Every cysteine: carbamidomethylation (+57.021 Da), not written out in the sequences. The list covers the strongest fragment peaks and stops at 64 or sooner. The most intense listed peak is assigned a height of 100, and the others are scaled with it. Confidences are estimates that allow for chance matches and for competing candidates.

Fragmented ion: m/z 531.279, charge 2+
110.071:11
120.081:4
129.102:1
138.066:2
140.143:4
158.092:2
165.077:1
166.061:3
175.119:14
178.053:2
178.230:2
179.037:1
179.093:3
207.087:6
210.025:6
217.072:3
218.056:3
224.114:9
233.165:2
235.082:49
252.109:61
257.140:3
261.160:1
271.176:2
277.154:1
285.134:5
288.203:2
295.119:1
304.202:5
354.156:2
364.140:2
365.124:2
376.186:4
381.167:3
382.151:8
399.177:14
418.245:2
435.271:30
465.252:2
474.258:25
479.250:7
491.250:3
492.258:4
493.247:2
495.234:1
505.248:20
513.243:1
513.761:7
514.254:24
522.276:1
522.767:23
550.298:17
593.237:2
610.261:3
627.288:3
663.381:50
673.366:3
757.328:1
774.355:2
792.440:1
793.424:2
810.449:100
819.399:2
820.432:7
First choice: HNFFVEIR
Assignment confidence: 0.70
Competing matches: NHFFVEIR (prob. 0.05); anything else (prob. 0.25)
The order of two neighbouring residues is in doubt.
Peak annotations for the leading candidate: 110.071 is immonium H; 120.081 is immonium F; 158.092 is y1-NH3; 175.119 is y1; 224.114 is a2; 235.082 is b2-NH3; 252.109 is b2; 271.176 is y2-NH3; 288.203 is y2; 376.186 is int. FVE; 381.167 is b3-H2O; 382.151 is b3-NH3; 399.177 is b3; 522.276 is parent-H2O^2+; 522.767 is parent-NH3^2+; 663.381 is y5; 757.328 is b6-NH3; 774.355 is b6; 792.440 is y6-H2O; 793.424 is y6-NH3; 810.449 is y6

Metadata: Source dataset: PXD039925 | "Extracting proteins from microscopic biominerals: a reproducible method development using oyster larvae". Source species: Magallana hongkongensis. Method development for extracting proteins from microscopic biominerals, using the larval shells of the Hong Kong oyster. Shell proteins were extracted and analysed by bottom-up proteomics to establish a reproducible workflow. Experimental condition: material: larval shell; time: larva. The proteins were cleaved with trypsin. Recorded with HCD fragmentation (instrument: Orbitrap Fusion Lumos).